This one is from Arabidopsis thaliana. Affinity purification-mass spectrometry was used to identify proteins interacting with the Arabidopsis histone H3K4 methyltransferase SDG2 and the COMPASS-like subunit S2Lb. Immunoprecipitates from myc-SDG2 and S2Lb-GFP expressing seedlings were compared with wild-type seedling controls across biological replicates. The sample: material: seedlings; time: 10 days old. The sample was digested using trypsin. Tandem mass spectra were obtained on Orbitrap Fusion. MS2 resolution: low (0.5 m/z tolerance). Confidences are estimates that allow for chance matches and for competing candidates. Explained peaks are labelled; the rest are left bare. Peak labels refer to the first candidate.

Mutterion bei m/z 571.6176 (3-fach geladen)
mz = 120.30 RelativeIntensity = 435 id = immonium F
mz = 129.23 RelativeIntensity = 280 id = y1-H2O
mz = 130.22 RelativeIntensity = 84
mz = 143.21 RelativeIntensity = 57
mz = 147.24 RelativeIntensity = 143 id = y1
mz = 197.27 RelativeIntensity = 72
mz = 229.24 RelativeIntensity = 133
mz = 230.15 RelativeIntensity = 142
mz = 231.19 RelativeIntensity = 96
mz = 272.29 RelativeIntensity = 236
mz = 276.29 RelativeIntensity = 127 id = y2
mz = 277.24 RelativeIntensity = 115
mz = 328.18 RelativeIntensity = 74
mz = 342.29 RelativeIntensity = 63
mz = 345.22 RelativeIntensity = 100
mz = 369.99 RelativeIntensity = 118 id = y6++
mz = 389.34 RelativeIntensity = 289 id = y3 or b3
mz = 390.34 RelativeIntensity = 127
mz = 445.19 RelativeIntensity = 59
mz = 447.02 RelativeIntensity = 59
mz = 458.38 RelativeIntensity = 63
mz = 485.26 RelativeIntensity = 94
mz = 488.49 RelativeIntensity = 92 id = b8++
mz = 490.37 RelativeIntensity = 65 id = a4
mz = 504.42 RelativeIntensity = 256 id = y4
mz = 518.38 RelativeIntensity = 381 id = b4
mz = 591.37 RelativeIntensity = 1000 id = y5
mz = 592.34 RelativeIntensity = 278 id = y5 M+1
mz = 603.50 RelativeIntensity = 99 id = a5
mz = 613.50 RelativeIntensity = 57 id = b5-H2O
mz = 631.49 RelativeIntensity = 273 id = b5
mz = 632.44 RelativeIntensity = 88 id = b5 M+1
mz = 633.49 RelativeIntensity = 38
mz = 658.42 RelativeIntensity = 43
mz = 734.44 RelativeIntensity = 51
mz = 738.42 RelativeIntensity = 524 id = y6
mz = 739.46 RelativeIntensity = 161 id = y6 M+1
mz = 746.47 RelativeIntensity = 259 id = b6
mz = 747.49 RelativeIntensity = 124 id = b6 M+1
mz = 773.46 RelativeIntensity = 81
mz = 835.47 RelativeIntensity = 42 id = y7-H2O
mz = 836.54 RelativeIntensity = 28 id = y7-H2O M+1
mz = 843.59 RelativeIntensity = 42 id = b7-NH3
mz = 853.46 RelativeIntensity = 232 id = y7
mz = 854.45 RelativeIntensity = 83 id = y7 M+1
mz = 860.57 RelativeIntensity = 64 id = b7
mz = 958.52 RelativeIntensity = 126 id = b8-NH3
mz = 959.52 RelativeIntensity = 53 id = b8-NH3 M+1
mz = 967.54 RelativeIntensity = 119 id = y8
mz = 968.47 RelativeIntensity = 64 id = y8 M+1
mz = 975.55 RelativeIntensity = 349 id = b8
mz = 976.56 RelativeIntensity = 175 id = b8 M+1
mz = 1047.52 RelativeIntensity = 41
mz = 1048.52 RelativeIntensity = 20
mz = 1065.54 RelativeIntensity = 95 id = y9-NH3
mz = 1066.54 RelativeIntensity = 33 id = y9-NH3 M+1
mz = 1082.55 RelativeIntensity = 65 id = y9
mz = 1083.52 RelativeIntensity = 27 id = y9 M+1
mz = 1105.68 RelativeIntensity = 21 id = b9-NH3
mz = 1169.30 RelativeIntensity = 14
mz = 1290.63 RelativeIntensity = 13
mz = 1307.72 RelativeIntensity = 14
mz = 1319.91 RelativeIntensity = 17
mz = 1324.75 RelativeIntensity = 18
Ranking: {"KIFEIDNDFSDLEK": "very strong"}
Modified residues: none
Formula: C77H117N17O27
Mass error: +0.3 ppm
Explained intensity: 78%
Protein: Acetyl-coenzyme A carboxylase carboxyl transferase subunit beta, chloroplastic (accD, P56765)
Residues: 103-116
Species: Arabidopsis thaliana